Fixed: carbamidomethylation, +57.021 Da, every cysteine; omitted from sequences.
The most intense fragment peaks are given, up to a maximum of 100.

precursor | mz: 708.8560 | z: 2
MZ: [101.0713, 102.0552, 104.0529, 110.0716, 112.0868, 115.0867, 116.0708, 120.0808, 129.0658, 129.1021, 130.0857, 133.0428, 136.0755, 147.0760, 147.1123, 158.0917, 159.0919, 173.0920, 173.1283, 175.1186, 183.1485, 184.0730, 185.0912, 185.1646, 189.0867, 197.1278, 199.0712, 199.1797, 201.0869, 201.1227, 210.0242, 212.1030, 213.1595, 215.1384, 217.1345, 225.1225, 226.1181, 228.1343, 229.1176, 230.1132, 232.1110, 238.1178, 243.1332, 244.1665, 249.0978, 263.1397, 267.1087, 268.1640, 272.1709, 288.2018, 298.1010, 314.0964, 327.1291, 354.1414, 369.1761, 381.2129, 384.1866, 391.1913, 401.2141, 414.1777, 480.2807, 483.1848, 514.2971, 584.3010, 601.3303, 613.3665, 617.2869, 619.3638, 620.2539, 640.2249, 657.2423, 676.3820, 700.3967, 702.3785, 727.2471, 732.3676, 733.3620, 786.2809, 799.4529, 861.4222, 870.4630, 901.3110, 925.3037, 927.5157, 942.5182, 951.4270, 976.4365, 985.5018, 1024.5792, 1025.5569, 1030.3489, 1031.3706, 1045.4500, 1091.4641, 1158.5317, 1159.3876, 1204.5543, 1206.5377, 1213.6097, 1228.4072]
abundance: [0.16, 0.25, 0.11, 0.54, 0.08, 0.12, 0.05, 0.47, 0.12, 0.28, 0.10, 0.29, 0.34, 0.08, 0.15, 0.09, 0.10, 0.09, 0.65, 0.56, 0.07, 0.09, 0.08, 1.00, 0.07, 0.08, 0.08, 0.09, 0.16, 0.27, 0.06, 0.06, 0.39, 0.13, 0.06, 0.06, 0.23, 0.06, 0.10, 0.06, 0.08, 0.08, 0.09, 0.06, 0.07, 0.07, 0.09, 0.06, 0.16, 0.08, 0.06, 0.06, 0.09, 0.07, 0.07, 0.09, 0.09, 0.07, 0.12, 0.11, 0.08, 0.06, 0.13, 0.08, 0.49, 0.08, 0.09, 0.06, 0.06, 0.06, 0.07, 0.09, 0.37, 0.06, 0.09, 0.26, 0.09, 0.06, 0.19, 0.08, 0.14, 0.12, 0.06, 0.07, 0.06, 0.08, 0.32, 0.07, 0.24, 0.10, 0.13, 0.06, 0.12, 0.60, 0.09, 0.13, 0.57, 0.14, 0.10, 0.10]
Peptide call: VIIDS[+27.9949]EMPLTDR
Posterior probability: 90%
Modifications: formylation on S5
Precursor error: +0.6 ppm
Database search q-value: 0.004
Source protein: Inactive ribonuclease-like protein 9 (JEQ12_017984, A0A836D054)
Protein positions: 357-368
Precursor neutral mass: 1415.697 Da
Order not fixed by the main ion series: V1-I2, P8-L9, T10-D11
Annotated peaks:
102.0552	Imm-E
104.0529	Imm-M
112.0868	Imm-R-NH3
158.0917	y1-NH3
175.1186	y1
185.1646	a2
213.1595	b2
391.1913	y3
584.3010	y5-NH3
601.3303	y5
732.3676	y6
861.4222	y7
976.4365	y8
1091.4641	y9
1204.5543	y10

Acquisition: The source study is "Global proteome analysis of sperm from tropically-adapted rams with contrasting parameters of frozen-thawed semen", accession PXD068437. Species: Ovis aries. Sample conditions: strain: hair sheep. Enzymatic digestion was performed using trypsin. MS used: Q Exactive Plus.